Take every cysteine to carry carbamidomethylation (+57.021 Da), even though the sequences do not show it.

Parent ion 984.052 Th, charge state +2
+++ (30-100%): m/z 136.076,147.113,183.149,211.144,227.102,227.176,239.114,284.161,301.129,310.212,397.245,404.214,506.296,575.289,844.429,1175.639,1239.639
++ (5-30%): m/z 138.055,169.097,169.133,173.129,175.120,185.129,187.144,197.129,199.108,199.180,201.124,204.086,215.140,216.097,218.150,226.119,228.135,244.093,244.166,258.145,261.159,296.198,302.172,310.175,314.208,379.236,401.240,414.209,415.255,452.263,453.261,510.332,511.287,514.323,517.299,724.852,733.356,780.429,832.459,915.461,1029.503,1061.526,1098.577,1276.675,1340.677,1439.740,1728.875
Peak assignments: 147.113: y1, 199.180: a2, 227.176: b2, 244.166: y2, 284.161: internal IST-H2O, 296.198: b3-H2O, 302.172: internal IST, 314.208: b3, 397.245: b4-H2O, 401.240: internal STLV, 415.255: b4, 510.332: b5-H2O, 511.287: y5-CH4SO, 575.289: y5, 780.429: y8-CH4SO, 844.429: y8, 915.461: y9, 1029.503: y10, 1175.639: y12-CH4SO, 1239.639: y12, 1340.677: y13
Assignment: LISTLVTPLNAPATPSM[Oxidation]PK, 99%
Molecular formula: C88H151N21O27S
Theoretical neutral mass: 1966.0809 Da
Share of listed intensity explained: 35%
Cleavages seen: 11 of 18
Stretches of unproven order: L5-V6, P8-L9, P12-T14, P15-M17

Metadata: Organisms in this study: Caenorhabditis elegans and Homo sapiens. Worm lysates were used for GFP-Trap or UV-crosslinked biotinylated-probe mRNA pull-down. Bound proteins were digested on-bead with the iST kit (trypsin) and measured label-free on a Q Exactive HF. The proteins had been digested by trypsin. Run on Q Exactive HF, fragmented with HCD.